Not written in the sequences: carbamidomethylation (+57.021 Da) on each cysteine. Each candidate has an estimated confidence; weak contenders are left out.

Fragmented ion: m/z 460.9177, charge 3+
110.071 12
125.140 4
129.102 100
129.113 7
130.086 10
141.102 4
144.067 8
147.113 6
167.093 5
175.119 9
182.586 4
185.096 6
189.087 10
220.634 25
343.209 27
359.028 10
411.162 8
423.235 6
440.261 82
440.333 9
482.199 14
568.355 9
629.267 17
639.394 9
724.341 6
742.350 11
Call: DTGHAFLAKPPAR
Confidence: 99%
Modified residues: none; Error: +0.2 ppm; Backbone bonds with an ion: 8 of 12; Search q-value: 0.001; Neutral mass: 1379.731 Da; Termini: one end was not made by the enzyme; Stretches of unproven order: D1-H4, P11-A12
Fragment assignments: immonium H = 110.071; immonium R = 129.113; y1 = 175.119; a2 = 189.087; y4 2+ = 220.634; y3 = 343.209; b4 = 411.162; y4-NH3 = 423.235; y4 = 440.261; b5 = 482.199; y5 = 568.355; b6 = 629.267; y6 = 639.394; b7-H2O = 724.341; b7 = 742.350

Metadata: Proteolysis: trypsin. The technique used to fragment the peptides was HCD.